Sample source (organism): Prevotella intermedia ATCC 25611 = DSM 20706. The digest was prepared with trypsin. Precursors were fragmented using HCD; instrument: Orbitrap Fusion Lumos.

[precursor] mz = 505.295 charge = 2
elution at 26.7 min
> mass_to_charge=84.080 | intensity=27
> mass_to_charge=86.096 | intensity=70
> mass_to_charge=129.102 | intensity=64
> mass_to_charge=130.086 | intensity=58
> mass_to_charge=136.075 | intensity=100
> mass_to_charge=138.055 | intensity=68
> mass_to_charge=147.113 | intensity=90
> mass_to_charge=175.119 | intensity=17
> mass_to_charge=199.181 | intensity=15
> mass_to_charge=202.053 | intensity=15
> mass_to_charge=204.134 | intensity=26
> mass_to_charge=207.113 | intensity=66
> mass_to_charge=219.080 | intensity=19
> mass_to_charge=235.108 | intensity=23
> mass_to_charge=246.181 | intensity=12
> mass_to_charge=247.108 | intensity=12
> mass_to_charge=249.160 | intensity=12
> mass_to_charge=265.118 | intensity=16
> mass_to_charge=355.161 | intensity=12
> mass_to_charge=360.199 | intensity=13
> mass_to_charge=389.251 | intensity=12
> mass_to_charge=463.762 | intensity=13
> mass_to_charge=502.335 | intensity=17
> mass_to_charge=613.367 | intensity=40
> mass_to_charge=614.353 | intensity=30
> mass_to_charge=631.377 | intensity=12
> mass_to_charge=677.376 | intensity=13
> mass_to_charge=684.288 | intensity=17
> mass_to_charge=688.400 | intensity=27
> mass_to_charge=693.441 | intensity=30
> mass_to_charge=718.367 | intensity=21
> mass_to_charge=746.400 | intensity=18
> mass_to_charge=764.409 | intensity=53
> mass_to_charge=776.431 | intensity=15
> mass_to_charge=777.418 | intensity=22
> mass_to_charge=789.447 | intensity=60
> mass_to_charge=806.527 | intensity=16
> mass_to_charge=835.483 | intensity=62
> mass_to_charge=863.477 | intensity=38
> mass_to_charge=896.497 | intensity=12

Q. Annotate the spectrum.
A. y1 (147.113) | y2 (246.181) | y7 (896.497) | b5 (677.376) | b6 (764.409) | b7 (863.477) | y1-H2O (129.102) | y1-NH3 (130.086) | b6-H2O (746.400) | a2 (249.160) | a7 (835.483) | Imm-K-NH3 (84.080) | Imm-L/I (86.096) | Imm-Y (136.075)

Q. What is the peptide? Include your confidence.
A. LYRPFSVK
Est. probability: 98%